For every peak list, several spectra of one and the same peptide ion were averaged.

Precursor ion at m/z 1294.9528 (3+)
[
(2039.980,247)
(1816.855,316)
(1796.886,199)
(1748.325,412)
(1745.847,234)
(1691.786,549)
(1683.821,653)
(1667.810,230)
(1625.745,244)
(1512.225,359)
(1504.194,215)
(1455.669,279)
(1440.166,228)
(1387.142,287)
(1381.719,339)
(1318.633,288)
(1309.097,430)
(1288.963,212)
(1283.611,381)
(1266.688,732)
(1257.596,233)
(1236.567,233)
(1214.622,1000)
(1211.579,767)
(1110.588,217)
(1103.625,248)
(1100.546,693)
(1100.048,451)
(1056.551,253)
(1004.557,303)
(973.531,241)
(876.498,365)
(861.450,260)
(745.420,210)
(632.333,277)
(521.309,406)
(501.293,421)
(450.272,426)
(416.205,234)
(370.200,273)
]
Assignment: LHHIMLDIHHAC[+57.0215]VEHGGEGEQTN[+0.9840]YVQGANIAGFVK, probability 99%
Mods: carbamidomethylation on C12 and deamidation on N23; Molecular formula: C169H256N50O52S2; Calculated mass: 3881.8366 Da; Explained intensity: 62%; Protein match: NADP-specific glutamate dehydrogenase (gdhA, P00370); Location: 402-436
Peak annotations: 1211.58 is y33+++, 1266.69 is y12+, 1691.79 is y31++, 1309.10 is b23++, 450.27 is y4+, 501.29 is b4+, 1748.33 is y32++, 521.31 is y5+, 876.50 is y9+, 1512.23 is y28++, 1381.72 is y13+, 1816.86 is y33++, 1004.56 is y10+, 1387.14 is y26++, 1455.67 is y27++, 632.33 is b5+, 370.20 is b3-H2O+, 1103.63 is y11+, 2039.98 is y20+, 973.53 is b8+, 1440.17 is b25++, 1110.59 is b9+, 1504.19 is b26++, 1288.96 is precursor-H2O+++, 745.42 is b6+, 1796.89 is y17+

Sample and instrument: The origin of the sample is Escherichia coli. Tandem mass spectra were obtained by HCD.